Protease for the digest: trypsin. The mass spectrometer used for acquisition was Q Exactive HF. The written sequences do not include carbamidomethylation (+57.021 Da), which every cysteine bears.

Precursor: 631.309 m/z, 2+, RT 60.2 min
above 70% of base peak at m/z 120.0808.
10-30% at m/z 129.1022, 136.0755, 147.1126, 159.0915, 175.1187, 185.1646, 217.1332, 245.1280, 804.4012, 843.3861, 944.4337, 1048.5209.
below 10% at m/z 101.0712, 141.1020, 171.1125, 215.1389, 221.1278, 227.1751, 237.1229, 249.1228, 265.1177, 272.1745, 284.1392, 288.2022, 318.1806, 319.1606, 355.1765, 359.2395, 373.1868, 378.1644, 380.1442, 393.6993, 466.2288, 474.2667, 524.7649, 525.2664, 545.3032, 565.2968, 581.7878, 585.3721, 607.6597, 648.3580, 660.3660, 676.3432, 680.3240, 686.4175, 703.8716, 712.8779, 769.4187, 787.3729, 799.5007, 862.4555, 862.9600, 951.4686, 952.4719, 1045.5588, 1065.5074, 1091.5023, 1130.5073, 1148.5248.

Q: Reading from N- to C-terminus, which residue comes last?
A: Lysine, i.e. K.

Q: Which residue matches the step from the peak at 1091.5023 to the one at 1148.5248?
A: The residue mass of glycine (G) is 57.0215, which matches the gap of 57.0225.

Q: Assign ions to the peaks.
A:
Imm-F	120.0808
y1-H2O+	129.1022
Imm-Y	136.0755
y1+	147.1126
y8+	944.4337
y7+	843.3861
b2+	171.1125
y4+	466.2288
y10+	1148.5248
y3+	319.1606
y6+	680.3240
y5+	565.2968
internal FT	249.1228
internal FT-CO	221.1278
internal TY-CO	237.1229
internal TY	265.1177
b3+	318.1806
internal TYD	380.1442
internal YDV	378.1644
y10-H2O+	1130.5073
y9+	1091.5023

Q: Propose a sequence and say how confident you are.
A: LGFTYDVFGDK
Estimated confidence: firm

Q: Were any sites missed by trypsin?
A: None were missed.

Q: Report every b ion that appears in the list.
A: b2 and b3.